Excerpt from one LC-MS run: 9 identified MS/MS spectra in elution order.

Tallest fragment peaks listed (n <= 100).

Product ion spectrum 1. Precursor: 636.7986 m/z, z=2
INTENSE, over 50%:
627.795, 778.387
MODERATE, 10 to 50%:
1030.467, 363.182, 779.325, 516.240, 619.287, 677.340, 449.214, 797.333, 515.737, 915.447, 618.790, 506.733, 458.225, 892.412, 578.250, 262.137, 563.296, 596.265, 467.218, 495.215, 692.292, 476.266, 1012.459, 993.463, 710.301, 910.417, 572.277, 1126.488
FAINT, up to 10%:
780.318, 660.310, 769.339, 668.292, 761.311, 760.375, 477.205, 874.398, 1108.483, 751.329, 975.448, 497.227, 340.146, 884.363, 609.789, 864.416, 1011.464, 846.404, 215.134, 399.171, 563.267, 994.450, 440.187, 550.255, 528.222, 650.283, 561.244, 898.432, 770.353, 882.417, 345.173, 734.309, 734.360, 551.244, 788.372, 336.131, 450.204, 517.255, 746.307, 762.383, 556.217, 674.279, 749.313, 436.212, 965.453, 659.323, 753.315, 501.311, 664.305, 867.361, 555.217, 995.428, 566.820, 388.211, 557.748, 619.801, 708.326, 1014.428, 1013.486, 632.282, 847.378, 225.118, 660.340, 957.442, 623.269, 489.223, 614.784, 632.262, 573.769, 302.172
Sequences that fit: {"EIDHTNSLTDK": "near certain"}
Precursor error: -13.1 ppm
Backbone bonds with an ion: 10 of 10
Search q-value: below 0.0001
Observed mass: 1271.583 Da
Fragment annotation: a2 215.13 | b2-H2O 225.12 | y2 262.14 | b3-H2O 340.15 | y3-H2O 345.17 | y3 363.18 | b7++ 399.17 | internal-HTNS 440.19 | y8-H2O++ 449.21 | y8++ 458.23 | a4 467.22 | y4 476.27 | b4-H2O 477.21 | b4 495.22 | b9-H2O++ 497.23 | y9-H2O++ 506.73 | y9++ 515.74 | y9++ isotope 516.24 | y10-H2O++ 563.27 | y5 563.30 | y10++ 572.28 | b5-H2O 578.25 | b5 596.27 | prec-H2O++ 627.80 | y6-H2O 659.32 | y6-NH3 660.31 | y6 677.34 | b6-H2O 692.29 | b6 710.30 | y7-H2O 760.38 | a7 769.34 | y7 778.39 | b7-H2O 779.33 | b7 797.33 | a8 882.42 | b8-H2O 892.41 | b8 910.42 | y8 915.45 | b9-H2O 993.46 | b9 1011.46 | y9-H2O 1012.46 | y9 1030.47 | b10-H2O 1108.48 | b10 1126.49

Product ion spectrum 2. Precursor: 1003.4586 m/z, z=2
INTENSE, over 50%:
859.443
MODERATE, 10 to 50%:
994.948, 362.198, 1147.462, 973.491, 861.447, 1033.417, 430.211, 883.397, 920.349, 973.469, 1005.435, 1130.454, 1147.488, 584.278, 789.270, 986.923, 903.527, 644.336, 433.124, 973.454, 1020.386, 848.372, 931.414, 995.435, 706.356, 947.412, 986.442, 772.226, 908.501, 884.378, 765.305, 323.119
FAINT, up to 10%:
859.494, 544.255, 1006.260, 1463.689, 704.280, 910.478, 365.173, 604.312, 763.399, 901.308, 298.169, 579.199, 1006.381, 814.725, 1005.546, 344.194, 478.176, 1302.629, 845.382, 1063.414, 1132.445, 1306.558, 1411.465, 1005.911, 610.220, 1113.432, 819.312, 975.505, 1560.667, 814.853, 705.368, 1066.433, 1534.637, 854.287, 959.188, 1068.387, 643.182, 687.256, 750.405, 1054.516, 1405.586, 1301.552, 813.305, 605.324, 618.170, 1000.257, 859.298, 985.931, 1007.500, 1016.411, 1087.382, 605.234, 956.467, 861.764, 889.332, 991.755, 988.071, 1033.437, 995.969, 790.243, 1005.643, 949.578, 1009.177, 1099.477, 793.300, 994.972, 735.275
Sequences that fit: {"LQGMNC[Carbamidomethyl]SELNPGTEIQSK": "very likely"}
Precursor error: -10.9 ppm
Backbone bonds with an ion: 8 of 17
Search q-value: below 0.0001
Observed mass: 2004.903 Da
Fragment annotation: y3-H2O 344.19 | y3 362.20 | b4 430.21 | b5 544.26 | b6-NH3 687.26 | b6 704.28 | y6 705.37 | y15-H2O++ 845.38 | y8 859.44 | b8 920.35 | y9-NH3 956.47 | y9 973.49 | prec-NH3++ 994.95 | a9 1005.44 | b9-NH3 1016.41 | b9 1033.44 | b10-NH3 1130.45 | b10 1147.49 | b12 1301.55 | y12 1302.63

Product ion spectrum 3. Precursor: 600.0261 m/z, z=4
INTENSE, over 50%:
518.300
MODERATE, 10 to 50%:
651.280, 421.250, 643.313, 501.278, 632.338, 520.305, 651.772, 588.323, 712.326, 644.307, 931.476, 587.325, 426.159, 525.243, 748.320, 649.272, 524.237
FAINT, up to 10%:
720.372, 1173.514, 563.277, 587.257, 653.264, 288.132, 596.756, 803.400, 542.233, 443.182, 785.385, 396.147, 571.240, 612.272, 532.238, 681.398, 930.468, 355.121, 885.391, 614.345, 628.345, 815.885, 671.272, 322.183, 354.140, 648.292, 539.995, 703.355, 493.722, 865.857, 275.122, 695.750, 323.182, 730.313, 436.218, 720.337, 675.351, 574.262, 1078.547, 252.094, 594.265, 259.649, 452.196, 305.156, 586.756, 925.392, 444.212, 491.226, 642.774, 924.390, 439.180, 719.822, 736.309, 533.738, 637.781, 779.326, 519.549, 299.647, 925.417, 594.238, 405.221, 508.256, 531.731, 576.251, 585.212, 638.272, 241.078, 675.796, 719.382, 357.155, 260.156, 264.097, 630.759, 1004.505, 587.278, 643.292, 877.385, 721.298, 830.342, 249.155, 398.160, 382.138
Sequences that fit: {"[Gln->pyro-Glu]-QENAVSHHTWEFQTSNPVFR": "near certain"}
Precursor error: -7.5 ppm
Backbone bonds with an ion: 11 of 19
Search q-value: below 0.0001
Observed mass: 2396.075 Da
Fragment annotation: b2 241.08 | y2-NH3 305.16 | y2 322.18 | b3 355.12 | y3 421.25 | b4 426.16 | y4-NH3 501.28 | y4 518.30 | b10++ 587.26 | b6-H2O 594.24 | b6 612.27 | y5 632.34 | b11-H2O++ 642.77 | b11++ 651.77 | y6 719.38 | y7-NH3 803.40 | y13-H2O++ 815.89 | y8-H2O 930.47 | y8-NH3 931.48 | y9-NH3 1078.55 | b10 1173.51

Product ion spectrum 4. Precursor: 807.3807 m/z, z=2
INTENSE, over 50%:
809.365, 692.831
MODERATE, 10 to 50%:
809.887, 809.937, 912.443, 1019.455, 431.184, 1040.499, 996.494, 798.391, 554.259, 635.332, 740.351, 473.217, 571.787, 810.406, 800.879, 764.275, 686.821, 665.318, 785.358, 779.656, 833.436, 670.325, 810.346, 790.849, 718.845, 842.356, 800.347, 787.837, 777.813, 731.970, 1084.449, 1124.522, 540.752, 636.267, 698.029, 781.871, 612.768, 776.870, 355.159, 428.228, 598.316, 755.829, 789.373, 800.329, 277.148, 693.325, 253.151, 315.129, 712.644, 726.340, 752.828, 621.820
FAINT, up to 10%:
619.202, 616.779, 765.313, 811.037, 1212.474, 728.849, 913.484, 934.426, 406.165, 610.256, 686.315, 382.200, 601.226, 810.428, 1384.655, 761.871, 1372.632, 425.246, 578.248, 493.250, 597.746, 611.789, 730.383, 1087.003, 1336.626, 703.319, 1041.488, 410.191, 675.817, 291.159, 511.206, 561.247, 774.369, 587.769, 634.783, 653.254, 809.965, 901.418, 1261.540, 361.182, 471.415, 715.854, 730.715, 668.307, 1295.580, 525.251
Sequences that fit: {"EIETTQNYLM[Oxidation]DIK": "very likely"}
Precursor error: -11.5 ppm
Backbone bonds with an ion: 6 of 12
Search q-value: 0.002
Observed mass: 1612.747 Da
Fragment annotation: b4 473.22 | y5 635.33 | y11++ 686.32 | y11++ isotope 686.82 | y6 798.39 | y7 912.44 | y8 1040.50 | y9-NH3 1124.52

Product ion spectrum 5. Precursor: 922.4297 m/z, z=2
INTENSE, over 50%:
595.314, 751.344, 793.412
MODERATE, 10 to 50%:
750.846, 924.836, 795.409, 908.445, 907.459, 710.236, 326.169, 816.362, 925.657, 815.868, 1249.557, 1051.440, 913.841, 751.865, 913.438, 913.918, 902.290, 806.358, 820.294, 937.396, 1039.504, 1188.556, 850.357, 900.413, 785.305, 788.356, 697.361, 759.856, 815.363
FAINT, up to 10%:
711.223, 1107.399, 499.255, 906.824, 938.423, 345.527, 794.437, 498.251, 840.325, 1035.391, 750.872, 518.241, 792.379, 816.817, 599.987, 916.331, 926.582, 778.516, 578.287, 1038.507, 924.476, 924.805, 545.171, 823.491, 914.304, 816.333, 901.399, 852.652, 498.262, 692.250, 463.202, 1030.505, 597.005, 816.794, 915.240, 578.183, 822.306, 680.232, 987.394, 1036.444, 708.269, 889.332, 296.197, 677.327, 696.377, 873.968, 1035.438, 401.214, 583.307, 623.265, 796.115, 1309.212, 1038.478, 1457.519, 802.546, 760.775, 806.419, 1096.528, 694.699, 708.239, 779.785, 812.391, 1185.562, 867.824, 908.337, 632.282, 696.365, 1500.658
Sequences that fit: {"ITEPSMFMNPTPPPER": "near certain"}
Precursor error: -10.6 ppm
Backbone bonds with an ion: 10 of 15
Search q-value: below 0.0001
Observed mass: 1842.845 Da
Fragment annotation: b3-H2O 326.17 | y3 401.21 | y4 498.26 | y5-NH3 578.29 | y5 595.31 | y6 696.37 | y13++ 750.85 | b7-H2O 788.36 | y7 793.41 | y14-H2O++ 806.36 | y14++ 815.36 | y14++ isotope 815.87 | y8 907.46 | prec-H2O++ 913.44 | prec-NH3++ 913.92 | b8 937.40 | y9 1038.51 | b9 1051.44 | y10 1185.56 | b11 1249.56 | y13 1500.66

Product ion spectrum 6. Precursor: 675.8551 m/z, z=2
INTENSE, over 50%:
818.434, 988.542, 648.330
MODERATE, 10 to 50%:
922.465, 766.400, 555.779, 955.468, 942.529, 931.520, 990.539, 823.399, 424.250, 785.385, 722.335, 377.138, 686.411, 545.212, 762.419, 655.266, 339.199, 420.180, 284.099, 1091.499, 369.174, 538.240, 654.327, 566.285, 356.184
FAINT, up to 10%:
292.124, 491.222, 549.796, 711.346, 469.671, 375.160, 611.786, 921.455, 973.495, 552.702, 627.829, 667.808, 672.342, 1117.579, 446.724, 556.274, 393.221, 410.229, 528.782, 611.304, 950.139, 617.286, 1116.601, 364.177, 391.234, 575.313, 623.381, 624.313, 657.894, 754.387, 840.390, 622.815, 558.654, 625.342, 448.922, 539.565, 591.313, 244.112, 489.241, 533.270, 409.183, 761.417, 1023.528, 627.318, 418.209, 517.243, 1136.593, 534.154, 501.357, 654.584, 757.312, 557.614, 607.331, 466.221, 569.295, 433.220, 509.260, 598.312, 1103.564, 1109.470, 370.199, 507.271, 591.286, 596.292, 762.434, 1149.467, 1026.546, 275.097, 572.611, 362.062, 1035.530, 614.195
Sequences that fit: {"AYQGLGIGAEMLK": "near certain"}
Precursor error: -4.2 ppm
Backbone bonds with an ion: 9 of 12
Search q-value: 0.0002
Observed mass: 1349.696 Da
Fragment annotation: y3 391.23 | b4 420.18 | b5 533.27 | y11-H2O++ 549.80 | y5 591.31 | y6 648.33 | y7 761.42 | y8 818.43 | y9 931.52 | y10 988.54 | b11 1091.50 | y11 1116.60

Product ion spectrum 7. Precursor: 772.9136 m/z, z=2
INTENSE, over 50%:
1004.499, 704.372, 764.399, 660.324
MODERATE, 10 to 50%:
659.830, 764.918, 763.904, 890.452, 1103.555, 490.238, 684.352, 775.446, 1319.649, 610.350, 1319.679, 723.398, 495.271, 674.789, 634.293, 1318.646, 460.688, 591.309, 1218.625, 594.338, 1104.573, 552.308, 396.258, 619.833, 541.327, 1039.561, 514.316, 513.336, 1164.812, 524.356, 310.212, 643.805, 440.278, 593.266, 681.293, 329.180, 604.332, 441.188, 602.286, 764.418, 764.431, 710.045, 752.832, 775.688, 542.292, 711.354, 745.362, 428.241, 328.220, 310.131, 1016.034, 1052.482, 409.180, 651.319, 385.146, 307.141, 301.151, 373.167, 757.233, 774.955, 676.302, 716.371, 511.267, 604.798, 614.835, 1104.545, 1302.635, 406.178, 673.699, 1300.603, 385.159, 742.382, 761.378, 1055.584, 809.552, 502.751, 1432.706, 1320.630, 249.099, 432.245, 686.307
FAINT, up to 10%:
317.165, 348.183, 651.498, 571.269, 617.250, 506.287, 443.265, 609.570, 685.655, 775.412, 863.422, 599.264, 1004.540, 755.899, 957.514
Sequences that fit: {"ILTNVNWTLVEDK": "near certain"}
Precursor error: -7.7 ppm
Backbone bonds with an ion: 8 of 12
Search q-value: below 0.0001
Observed mass: 1543.813 Da
Fragment annotation: b3-H2O 310.21 | b3 328.22 | internal-LTN 329.18 | y3-H2O 373.17 | y4 490.24 | y8++ 502.75 | a5 513.34 | b5 541.33 | y11-NH3++ 651.32 | y11++ 659.83 | y6 704.37 | y12++ 716.37 | prec-H2O++ 763.90 | prec-NH3++ 764.40 | y7 890.45 | y8 1004.50 | b9 1055.58 | y9 1103.56 | y11 1318.65 | y11 isotope 1319.65

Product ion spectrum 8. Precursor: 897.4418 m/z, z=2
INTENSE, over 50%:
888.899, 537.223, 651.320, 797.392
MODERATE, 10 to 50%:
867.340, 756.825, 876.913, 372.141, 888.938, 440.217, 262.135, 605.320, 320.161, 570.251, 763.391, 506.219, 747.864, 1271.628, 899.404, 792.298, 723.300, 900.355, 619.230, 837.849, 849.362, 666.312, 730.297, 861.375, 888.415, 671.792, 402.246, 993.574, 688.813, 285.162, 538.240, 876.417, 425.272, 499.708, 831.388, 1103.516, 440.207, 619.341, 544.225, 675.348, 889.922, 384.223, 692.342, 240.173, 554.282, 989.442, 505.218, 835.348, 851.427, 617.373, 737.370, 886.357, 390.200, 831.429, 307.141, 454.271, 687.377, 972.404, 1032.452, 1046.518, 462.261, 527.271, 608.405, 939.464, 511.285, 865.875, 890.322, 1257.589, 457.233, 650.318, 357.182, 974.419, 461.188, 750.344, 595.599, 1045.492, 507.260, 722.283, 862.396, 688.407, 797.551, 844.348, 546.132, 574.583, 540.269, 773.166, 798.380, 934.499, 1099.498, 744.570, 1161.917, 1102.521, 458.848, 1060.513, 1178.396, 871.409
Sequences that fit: {"LSTVGSFLQDLQNEDK": "very likely"}
Precursor error: -8.5 ppm
Backbone bonds with an ion: 6 of 15
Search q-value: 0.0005
Observed mass: 1792.869 Da
Fragment annotation: y2 262.14 | y4 505.22 | b6-H2O 527.27 | y12-NH3++ 688.81 | b7 692.34 | y14++ 797.39 | y7-NH3 844.35 | y7 861.38 | prec-NH3++ 888.94 | y8-NH3 972.40 | y8 989.44 | y9 1102.52 | b12-H2O 1271.63

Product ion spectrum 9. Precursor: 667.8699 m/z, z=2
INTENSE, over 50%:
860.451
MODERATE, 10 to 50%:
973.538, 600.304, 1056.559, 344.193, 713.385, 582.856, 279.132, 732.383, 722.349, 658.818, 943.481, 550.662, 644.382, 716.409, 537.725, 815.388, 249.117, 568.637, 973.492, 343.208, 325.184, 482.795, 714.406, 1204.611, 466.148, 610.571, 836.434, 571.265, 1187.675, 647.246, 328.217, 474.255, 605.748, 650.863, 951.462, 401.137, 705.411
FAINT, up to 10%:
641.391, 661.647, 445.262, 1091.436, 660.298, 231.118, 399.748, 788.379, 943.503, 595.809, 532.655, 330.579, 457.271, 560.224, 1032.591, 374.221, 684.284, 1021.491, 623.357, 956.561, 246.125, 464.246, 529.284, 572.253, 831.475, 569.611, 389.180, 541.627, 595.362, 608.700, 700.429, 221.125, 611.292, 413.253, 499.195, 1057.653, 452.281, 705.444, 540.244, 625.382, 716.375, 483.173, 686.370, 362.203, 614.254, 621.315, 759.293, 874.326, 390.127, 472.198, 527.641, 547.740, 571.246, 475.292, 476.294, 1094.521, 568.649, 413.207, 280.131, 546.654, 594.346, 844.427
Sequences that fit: {"FTLLFLQEAPR": "near certain"}
Precursor error: -10.6 ppm
Backbone bonds with an ion: 7 of 10
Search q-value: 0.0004
Observed mass: 1333.725 Da
Fragment annotation: a2 221.13 | b2 249.12 | y3 343.21 | b3-H2O 344.19 | b3 362.20 | b4-H2O 457.27 | b4 475.29 | y10++ 594.35 | y5 600.30 | y6 713.39 | y7 860.45 | y8 973.54 | y10 1187.68

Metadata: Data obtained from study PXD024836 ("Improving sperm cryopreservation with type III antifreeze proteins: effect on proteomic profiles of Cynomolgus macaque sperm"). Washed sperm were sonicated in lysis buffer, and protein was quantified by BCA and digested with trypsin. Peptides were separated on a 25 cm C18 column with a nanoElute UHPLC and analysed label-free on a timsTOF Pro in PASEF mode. Sample conditions: organism: Macaca fascicularis; material: sperm. The proteins had been digested by trypsin. Instrument = timsTOF Pro.